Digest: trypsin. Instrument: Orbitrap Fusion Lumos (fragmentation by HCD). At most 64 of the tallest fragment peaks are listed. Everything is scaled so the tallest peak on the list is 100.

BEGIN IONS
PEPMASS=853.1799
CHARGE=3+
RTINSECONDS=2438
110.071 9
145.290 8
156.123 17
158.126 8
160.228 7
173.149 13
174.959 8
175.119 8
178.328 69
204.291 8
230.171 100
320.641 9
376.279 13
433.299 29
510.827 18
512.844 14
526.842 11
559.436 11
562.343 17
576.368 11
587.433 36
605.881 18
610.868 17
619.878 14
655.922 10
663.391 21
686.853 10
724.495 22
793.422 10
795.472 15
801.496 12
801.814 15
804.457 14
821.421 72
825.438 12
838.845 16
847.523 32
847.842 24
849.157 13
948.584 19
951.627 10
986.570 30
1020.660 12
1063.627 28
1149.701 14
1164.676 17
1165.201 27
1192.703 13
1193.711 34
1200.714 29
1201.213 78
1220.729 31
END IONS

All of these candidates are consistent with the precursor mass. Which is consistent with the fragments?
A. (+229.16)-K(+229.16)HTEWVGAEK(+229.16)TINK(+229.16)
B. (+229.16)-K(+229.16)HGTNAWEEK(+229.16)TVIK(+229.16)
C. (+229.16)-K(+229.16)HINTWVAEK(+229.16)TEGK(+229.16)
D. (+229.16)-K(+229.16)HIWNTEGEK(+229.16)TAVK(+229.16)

Answer: C, (+229.16)-K(+229.16)HINTWVAEK(+229.16)TEGK(+229.16).

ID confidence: near certain
Assigned peaks: 110.07 H immonium, 230.17 cleaved tag, 376.28 y1, 433.30 y2, 510.83 y5++, 526.84 b5++, 559.44 a1, 562.34 y3, 587.43 b1, 610.87 y7++, 619.88 b6++, 663.39 y4, 724.50 b2, 847.52 parent-NH3+++, 951.63 b4, 1020.66 y5, 1149.70 y6, 1220.73 y7